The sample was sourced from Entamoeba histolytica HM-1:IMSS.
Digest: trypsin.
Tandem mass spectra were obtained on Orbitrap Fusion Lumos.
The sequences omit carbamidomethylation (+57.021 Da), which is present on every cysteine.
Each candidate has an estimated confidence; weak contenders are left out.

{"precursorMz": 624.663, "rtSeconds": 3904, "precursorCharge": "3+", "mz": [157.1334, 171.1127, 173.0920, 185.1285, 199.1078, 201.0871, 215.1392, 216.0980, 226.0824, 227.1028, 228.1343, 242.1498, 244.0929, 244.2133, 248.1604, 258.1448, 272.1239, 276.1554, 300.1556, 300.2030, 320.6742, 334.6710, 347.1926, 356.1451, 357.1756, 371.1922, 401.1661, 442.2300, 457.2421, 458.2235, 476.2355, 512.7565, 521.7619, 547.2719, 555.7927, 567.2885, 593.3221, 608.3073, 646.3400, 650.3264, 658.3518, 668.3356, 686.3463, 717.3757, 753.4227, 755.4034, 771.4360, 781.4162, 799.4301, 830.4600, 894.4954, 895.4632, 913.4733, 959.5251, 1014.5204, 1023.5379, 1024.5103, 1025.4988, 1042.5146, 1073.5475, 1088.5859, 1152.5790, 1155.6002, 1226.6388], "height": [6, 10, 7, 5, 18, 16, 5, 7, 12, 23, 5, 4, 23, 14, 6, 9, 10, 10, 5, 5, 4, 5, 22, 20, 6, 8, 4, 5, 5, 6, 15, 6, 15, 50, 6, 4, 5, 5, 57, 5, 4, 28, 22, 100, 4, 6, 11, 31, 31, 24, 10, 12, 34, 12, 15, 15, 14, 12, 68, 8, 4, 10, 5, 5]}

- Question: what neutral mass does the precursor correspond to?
  1870.967 Da, i.e. (m/z − 1.00728) × 3.

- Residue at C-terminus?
  Lysine, i.e. K.

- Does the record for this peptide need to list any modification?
  Modifications to report: none.

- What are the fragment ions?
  {"y2": 276.1554, "y3": 347.1926, "y4": 476.2355, "y5": 547.2719, "y6": 646.3400, "y7": 717.3757, "y8": 830.4600, "y10": 1073.5475, "b2": 201.0871, "b6": 686.3463, "b7": 799.4301, "b8": 913.4733, "b8²⁺": 457.2421, "b9": 1042.5146, "b9²⁺": 521.7619, "b10": 1155.6002, "b11": 1226.6388, "y2-H2O": 258.1448, "y4-H2O": 458.2235, "b5-H2O": 567.2885, "b6-H2O": 668.3356, "b6-H2O²⁺": 334.6710, "b7-H2O": 781.4162, "b8-H2O": 895.4632, "b9-H2O": 1024.5103, "b9-NH3": 1025.4988, "b9-H2O²⁺": 512.7565, "a2": 173.0920, "a6": 658.3518, "a7": 771.4360, "a9": 1014.5204, "int. AI-CO": 157.1334, "int. AV": 171.1127, "int. AI": 185.1285, "int. TI": 215.1392, "int. NE-CO": 216.0980, "int. NE-H2O": 226.0824, "int. IN": 228.1343, "int. AVA": 242.1498, "int. NE": 244.0929, "int. AEA": 272.1239, "int. VAE": 300.1556, "int. INE": 357.1756, "int. AVAE": 371.1922, "int. AEAE": 401.1661}

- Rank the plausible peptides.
  EAIRDTINELAVAEAEK 0.99

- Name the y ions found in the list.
  y2, y3, y4, y5, y6, y7, y8 and y10.